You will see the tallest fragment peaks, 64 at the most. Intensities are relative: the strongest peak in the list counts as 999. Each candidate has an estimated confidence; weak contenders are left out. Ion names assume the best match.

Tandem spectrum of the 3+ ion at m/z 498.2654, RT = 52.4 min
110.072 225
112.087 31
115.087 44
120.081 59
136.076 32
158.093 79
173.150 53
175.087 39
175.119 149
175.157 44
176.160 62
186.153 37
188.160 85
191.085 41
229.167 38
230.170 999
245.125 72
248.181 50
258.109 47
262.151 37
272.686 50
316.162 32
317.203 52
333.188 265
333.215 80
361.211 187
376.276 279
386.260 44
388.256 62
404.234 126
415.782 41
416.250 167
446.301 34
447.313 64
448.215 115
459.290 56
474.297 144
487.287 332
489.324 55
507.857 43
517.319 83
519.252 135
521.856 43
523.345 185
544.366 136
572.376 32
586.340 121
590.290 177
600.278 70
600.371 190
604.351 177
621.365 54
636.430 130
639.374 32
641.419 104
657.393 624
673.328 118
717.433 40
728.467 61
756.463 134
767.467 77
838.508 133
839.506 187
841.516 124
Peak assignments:
* 175.119 = y(1) +R
* 262.151 = y(2) +S
* 333.188 = y(3) +A
* 448.215 = y(4) +D
* 519.252 = y(5) +A
* 590.290 = y(6) +A
* 416.250 = b(1) +(tmt)-W
* 487.287 = b(2) +A
* 600.371 = b(3) +L
* 657.393 = b(4) +G
* 756.463 = b(5) +V
* 158.093 = y(1)-NH3
* 245.125 = y(2)-NH3
* 316.162 = y(3)-NH3
* 673.328 = y(7)-CH4SO
* 388.256 = a(1)
* 459.290 = a(2)
* 572.376 = a(3)
* 728.467 = a(5)
* 258.109 = internal-AAD
* 112.087 = imm(R-NH3)
* 230.170 = intact tag
Candidate: (tmt)-WALGVM(ox)AADASR - secure, 99%
Formula: C62[13C]4H106N17[15N]O19S | Calculated monoisotopic mass: 1491.7707 Da | Intensity explained: 51% | Cleavages seen: 11 of 11 | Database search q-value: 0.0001 | From protein: Tripartite motif-containing protein 72 (Trim72, Q1XH17) | Precursor neutral mass: 1491.774 Da | Order not fixed by the main ion series: none

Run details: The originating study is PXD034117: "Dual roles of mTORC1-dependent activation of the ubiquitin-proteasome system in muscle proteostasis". organism=Mus musculus. Recorded for this sample: material: skeletal muscle. The protein sample was treated with trypsin for digestion. For these measurements the instrument was Q Exactive HF.